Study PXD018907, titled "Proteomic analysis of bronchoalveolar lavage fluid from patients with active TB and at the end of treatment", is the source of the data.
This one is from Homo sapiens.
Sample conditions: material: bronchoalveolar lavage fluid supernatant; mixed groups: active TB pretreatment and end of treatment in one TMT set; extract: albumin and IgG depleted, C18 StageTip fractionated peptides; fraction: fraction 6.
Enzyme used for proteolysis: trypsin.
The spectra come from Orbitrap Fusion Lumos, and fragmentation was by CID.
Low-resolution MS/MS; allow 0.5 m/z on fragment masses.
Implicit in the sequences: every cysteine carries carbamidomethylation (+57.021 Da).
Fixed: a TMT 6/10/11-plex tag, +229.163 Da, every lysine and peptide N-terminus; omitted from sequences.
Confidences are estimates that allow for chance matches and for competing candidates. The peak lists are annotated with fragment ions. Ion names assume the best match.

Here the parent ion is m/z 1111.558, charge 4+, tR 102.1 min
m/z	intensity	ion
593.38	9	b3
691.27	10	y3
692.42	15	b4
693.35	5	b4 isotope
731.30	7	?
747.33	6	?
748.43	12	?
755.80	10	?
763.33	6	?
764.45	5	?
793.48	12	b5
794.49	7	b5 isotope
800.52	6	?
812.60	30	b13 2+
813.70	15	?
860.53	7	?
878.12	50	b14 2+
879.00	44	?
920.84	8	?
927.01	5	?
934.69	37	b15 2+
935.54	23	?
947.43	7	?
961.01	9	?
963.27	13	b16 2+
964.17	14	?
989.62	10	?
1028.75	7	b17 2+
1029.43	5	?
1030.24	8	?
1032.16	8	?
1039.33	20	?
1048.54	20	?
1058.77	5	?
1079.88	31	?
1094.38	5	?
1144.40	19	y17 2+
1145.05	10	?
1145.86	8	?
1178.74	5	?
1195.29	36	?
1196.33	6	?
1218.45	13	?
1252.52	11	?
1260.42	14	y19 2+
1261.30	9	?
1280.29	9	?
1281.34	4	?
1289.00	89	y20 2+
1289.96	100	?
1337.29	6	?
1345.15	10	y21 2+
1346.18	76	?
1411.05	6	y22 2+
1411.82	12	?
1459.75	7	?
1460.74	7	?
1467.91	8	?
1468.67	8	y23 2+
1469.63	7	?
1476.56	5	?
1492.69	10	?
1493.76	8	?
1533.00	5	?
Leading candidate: HLIVTPSGCGEQN(+0.98)MIGMTPTVIAVHYLDETEQWEK, 45% / HLIVTPSGCGEQ(+0.98)NMIGMTPTVIAVHYLDETEQWEK, 30%
Same sequence; the site is what is uncertain.
Neutral mass: 4442.203 Da